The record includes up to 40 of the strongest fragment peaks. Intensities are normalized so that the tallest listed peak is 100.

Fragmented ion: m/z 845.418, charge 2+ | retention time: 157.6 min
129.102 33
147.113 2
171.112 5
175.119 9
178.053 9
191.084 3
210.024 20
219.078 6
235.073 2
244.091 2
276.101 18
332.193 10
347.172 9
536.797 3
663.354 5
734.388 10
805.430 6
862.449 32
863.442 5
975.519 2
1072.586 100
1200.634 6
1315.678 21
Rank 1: SMGVDQPLGAAFNQVR
Confidence: 0.99
Calculated mass: 1688.8304 Da
Share of listed intensity explained: 74%
Source protein: histidine kinase (kinB, Q88RJ7)
Location: 126-141
Order not fixed by the main ion series: S1-M2, F12-V15
Fragment ions: 175.119 is y1; 663.354 is y5; 734.388 is y6; 805.430 is y7; 862.449 is y8; 975.519 is y9; 1072.586 is y10; 536.797 is y10++; 1200.634 is y11; 1315.678 is y12; 219.078 is b2; 276.101 is b3; 191.084 is a2; 171.112 is internal LG; 244.091 is internal DQ; 347.172 is internal GAAF

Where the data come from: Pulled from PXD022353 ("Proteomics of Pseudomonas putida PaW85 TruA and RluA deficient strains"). The analysed material came from Pseudomonas putida KT2440. Conditions of this sample: strain: PaW85 (KT2440 isogenic); material: whole cells; genotype: wild type; medium: M9 glucose + casamino acids; time: mid-log phase. Digested with trypsin. Spectra were acquired on LTQ Orbitrap XL.